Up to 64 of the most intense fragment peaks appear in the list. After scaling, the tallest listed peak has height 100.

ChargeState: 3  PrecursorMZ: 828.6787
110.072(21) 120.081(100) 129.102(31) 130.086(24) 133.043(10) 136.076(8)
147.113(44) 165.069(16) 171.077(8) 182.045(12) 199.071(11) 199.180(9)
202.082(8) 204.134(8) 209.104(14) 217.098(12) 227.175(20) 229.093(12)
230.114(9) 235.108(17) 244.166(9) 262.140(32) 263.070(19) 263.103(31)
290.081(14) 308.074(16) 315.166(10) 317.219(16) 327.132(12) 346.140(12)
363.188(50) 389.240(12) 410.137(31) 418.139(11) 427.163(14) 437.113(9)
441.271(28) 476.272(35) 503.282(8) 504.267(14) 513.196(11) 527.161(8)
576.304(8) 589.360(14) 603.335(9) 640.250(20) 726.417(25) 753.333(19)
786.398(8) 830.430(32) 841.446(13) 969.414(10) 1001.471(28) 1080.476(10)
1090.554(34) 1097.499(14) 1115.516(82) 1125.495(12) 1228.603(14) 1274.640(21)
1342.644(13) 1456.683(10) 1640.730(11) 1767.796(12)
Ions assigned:
- 110.072: imm(H)
- 120.081: imm(F)
- 129.102: y1-H2O+
- 130.086: y1-NH3+
- 133.043: imm(C(cam))
- 147.113: y1+
- 199.180: internal LL-CO
- 202.082: internal SN
- 227.175: internal LL
- 229.093: internal NN
- 235.108: a2+
- 262.140: y2+
- 263.070: internal DM[+15.9949]
- 263.103: b2+
- 290.081: internal C[+57.0215]E
- 308.074: internal M[+15.9949]C[+57.0215]
- 346.140: b3-CH4SO+
- 363.188: y3+
- 410.137: b3+
- 418.139: internal C[+57.0215]EQ
- 437.113: internal M[+15.9949]C[+57.0215]E
- 476.272: y4+
- 589.360: y5+
- 726.417: y6+
- 841.446: y7+
- 1001.471: y8+
- 1097.499: y9-H2O+
- 1115.516: y9+
- 1228.603: y10+
- 1342.644: y11+
- 1456.683: y12+
- 1640.730: y14-NH3+
- 1767.796: y15-H2O+
Peptide: FDM[+15.9949]C[+57.0215]EQSNNNINC[+57.0215]DHLLTDK
Assignment confidence: firm, 99%
Modifications: oxidation on M3, carbamidomethylation on C4 and carbamidomethylation on C13
Formula: C99H154N30O39S3
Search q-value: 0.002
Neutral mass: 2483.014 Da

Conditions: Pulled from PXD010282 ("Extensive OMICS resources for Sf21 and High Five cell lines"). Species in the dataset: Spodoptera frugiperda and Trichoplusia ni. Experimental condition: strain: Sf21; material: cells; extract: tryptic peptides, high pH reversed-phase prefractionated; method: MaxQuant Andromeda peak list, HCD FTMS. Protease: trypsin. Charge deconvolution was applied to those fragments whose charge was readable.